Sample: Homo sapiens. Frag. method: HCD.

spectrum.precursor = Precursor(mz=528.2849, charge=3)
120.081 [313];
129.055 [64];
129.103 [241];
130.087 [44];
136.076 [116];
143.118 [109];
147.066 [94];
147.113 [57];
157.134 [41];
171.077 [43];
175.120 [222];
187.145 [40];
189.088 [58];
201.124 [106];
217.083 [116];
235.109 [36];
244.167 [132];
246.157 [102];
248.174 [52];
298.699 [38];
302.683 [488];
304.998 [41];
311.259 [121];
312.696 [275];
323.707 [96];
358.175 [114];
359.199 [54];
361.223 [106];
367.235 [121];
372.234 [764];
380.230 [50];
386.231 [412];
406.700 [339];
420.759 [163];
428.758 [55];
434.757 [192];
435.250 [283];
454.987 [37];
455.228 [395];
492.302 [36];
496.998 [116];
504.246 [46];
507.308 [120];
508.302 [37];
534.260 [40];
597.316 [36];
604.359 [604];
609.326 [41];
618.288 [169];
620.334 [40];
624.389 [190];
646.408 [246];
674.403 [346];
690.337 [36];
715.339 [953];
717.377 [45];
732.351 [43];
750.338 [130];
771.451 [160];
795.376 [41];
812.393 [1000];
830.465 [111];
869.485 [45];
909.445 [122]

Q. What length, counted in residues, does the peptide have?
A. 13 residues in total.

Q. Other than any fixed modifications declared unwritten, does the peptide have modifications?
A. No modification to report.

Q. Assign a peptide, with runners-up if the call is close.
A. RKIEFPPPNEEAR
Confidence: 99%

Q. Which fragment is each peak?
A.
175.120,y1+
246.157,y2+
504.246,y4+
618.288,y5+
715.339,y6+
358.175,y6++
812.393,y7+
406.700,y7++
909.445,y8+
455.228,y8++
674.403,b5+
771.451,b6+
386.231,b6++
434.757,b7++
646.408,a5+
120.081,imm F

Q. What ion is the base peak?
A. m/z 812.393 = y7+; the last 7 residues (PPNEEAR), charge 1+.

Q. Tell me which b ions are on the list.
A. b5, b6 and b7.

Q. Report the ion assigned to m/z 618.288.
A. The m/z 618.288 peak is y5+, meaning the last 5 residues (NEEAR), charge 1+.

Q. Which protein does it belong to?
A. 26S proteasome regulatory subunit 8 (PSMC5, P62195), residues 313 to 325.